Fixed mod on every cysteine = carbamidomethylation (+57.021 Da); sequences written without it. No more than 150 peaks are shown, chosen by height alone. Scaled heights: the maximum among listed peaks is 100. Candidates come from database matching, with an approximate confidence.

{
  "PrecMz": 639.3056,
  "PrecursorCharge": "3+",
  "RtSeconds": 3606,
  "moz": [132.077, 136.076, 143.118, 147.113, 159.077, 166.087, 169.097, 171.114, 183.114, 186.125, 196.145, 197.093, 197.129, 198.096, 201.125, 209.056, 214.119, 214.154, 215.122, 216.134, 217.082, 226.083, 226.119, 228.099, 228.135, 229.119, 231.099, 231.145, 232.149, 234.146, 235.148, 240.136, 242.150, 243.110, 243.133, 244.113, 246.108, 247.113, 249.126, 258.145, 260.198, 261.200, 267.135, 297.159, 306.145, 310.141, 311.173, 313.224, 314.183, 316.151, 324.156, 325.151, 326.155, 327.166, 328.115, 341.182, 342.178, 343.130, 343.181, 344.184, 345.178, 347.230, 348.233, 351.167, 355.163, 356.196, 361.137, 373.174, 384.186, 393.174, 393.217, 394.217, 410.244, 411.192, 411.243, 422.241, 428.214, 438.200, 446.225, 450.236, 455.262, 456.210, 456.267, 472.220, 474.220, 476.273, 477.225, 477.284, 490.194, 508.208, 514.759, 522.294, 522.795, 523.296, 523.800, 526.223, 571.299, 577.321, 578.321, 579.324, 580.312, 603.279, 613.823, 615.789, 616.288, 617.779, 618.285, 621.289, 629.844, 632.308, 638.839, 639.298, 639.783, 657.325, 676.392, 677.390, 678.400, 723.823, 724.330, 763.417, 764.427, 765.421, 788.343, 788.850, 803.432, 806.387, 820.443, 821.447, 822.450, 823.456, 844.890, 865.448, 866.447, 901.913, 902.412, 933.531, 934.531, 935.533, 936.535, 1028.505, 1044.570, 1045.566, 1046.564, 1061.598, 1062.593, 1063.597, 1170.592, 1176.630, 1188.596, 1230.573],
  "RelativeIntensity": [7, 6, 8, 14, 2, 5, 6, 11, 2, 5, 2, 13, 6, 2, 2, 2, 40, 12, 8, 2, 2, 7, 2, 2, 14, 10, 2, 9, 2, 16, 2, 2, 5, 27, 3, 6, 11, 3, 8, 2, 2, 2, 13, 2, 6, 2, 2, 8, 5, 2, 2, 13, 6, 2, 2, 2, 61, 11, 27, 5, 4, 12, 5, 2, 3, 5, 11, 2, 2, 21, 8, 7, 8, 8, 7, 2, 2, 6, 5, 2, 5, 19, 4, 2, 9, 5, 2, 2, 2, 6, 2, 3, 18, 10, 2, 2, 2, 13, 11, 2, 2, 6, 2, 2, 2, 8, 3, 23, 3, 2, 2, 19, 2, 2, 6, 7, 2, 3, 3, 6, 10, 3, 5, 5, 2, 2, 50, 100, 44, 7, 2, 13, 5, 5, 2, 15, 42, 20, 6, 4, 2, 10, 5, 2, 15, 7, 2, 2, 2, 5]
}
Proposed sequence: LGGLESESDYPYKGADSK (confidence 90%)
Modifications: none
Elemental formula: C83H126N20O32
Matched intensity: 11%
Bond coverage: 11 of 17
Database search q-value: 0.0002
Species: Nematostella vectensis
Observed mass: 1914.895 Da
Order not fixed by the main ion series: S6-E7, S8-D9, P11-K13, G14-D16
Peaks accounted for: 136.076 [immonium Y]; 143.118 [a2]; 147.113 [y1]; 166.087 [y3-18^2]; 171.114 [b2]; 216.134 [y2-18]; 228.135 [b3]; 234.146 [y2]; 235.148 [y2 M+1]; 477.225 [y5]; 514.759 [y9^2]; 615.789 [y11^2]; 616.288 [y11^2 M+1]; 723.823 [y13^2]; 724.330 [y13^2 M+1]; 788.343 [y14^2]; 788.850 [y14^2 M+1]; 844.890 [y15^2]; 865.448 [y8]; 866.447 [y8 M+1]; 901.913 [y17^2]; 902.412 [y17^2 M+1]; 1028.505 [y9]; 1230.573 [y11]
Likely interfering peptide: VNQIGSVTESIK, charge 2, m/z 637.86; its peaks: 214.119 [b2]; 260.198 [y2]; 342.178 [b3]; 347.230 [y3]; 455.262 [b4]; 476.273 [y4]; 577.321 [y5]; 676.392 [y6]; 820.443 [y8]; 933.531 [y9]

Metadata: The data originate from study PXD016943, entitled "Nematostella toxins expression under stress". The origin of the sample is Nematostella vectensis. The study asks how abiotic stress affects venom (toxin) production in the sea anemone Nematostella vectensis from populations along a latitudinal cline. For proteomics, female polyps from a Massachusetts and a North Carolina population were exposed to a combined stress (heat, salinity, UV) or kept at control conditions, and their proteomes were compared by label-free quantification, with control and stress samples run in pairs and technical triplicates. The sample: material: whole polyps (3 females pooled); strain: North Carolina population; treatment: control (20 °C, normal conditions). Enzyme: trypsin. Instrument: Q Exactive (fragmentation by HCD).